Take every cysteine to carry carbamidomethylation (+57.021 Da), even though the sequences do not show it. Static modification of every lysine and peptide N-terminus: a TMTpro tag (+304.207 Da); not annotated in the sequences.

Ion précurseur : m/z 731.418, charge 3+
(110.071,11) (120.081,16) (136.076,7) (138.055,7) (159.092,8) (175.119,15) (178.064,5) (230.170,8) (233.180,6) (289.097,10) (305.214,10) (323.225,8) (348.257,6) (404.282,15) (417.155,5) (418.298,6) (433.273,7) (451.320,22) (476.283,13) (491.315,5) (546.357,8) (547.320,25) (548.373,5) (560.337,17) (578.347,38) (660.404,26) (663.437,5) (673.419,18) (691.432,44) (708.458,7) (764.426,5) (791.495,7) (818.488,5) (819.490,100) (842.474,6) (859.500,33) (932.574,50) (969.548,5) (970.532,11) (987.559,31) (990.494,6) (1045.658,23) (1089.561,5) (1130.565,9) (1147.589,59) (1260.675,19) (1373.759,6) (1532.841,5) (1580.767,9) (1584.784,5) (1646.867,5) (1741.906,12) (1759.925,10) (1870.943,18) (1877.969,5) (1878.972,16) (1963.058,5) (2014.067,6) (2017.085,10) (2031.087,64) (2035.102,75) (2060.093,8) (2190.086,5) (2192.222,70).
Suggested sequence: VSSLQLLCQQAIASTLR
Conf.: firm, 99%
Runners-up: none found
PTMs: only the fixed ones
Theoretical neutral mass: 2191.2319 Da
Intensity explained: 56%
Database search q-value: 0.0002
Source protein: Tubby-related protein 4 (Tulp4, D3ZFM2)
Protein positions: 374-390
Observed mass: 2191.232 Da
Fragment matches: 175.119 = y1 | 476.283 = y4 | 547.320 = y5 | 660.404 = y6 | 859.500 = y8 | 987.559 = y9 | 1147.589 = y10 | 1260.675 = y11 | 1373.759 = y12 | 404.282 = b1 | 491.315 = b2 | 578.347 = b3 | 691.432 = b4 | 819.490 = b5 | 932.574 = b6 | 1045.658 = b7 | 1532.841 = b11 | 842.474 = y8-NH3 | 969.548 = y9-H2O | 970.532 = y9-NH3 | 1130.565 = y10-NH3 | 560.337 = b3-H2O | 673.419 = b4-H2O | 663.437 = a4 | 791.495 = a5 | 289.097 = internal-CQ | 417.155 = internal-CQQ | 305.214 = cleaved tag

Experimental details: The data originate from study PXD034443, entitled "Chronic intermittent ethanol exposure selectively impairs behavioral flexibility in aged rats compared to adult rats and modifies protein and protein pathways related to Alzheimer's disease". The sample material stems from Rattus norvegicus. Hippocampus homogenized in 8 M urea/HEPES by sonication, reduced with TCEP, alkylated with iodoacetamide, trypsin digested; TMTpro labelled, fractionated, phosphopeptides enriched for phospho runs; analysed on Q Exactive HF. The sample: material: hippocampus; time: aged (70 weeks old at start); tmt mix: ethanol gavage and water gavage rats; fraction: 20. Cleaved with trypsin. For these measurements the instrument was Q Exactive HF.